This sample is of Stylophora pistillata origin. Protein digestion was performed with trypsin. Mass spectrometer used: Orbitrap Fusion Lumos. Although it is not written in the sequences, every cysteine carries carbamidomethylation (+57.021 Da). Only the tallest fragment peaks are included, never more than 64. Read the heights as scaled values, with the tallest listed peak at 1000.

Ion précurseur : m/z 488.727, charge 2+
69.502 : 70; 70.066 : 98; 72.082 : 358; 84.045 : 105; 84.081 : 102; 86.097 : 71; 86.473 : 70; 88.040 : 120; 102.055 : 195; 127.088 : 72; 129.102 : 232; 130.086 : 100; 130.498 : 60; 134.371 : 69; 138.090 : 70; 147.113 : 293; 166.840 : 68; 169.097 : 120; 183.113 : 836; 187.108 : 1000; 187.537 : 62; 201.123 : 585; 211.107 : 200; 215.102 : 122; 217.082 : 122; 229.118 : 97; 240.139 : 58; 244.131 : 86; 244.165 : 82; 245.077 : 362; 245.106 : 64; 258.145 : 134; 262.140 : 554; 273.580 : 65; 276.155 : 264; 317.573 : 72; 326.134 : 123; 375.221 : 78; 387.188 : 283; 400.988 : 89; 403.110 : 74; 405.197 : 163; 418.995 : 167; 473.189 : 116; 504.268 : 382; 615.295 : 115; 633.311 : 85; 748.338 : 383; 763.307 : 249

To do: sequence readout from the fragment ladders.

The precursor, m/z 488.727 with charge state 2+, has neutral mass 975.439 Da.

y series, read from the C-terminus, starting from water plus a proton (19.018):
y1 147.113: +128.095 = K
y2 276.155: +129.042 = E
y3 405.197: +129.042 = E
y4 504.268: +99.071 = V
y5 633.311: +129.043 = E
y6 748.338: +115.027 = D
MH+ minus the last y ion: 228.11 = perhaps D + L/I, or E + V, or M + P (order unknown)

The b-ion series, read from the N-terminus, with a start of 1.007 (one proton):
b2 229.118: +228.111 = perhaps D + L/I, or E + V, or M + P (order unknown)
b4 473.189: +244.071 = perhaps D + E, or M(+15.99) + P (order unknown)

Combined: <gap 228.111>DEVEEK. These steps give only the mass of each gap.

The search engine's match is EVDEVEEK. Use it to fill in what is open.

- EV: calculated 228.111, observed 228.111
The whole peptide comes to 975.440 Da, against 975.439 measured.

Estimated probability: 0.99
Fragment matches: {"72.082": "Imm-V", "84.045": "Imm-E-H2O", "84.081": "Imm-K-NH3", "88.040": "Imm-D", "102.055": "a1", "129.102": "y1-H2O", "130.086": "y1-NH3", "147.113": "y1", "187.108": "int(VD-CO)", "201.123": "a2", "211.107": "b2-H2O", "215.102": "int(VD)", "217.082": "int(DE-CO)", "229.118": "b2", "245.077": "int(DE)", "258.145": "y2-H2O", "276.155": "y2", "326.134": "b3-H2O", "387.188": "y3-H2O", "405.197": "y3", "473.189": "b4", "504.268": "y4", "615.295": "y5-H2O", "633.311": "y5", "748.338": "y6"}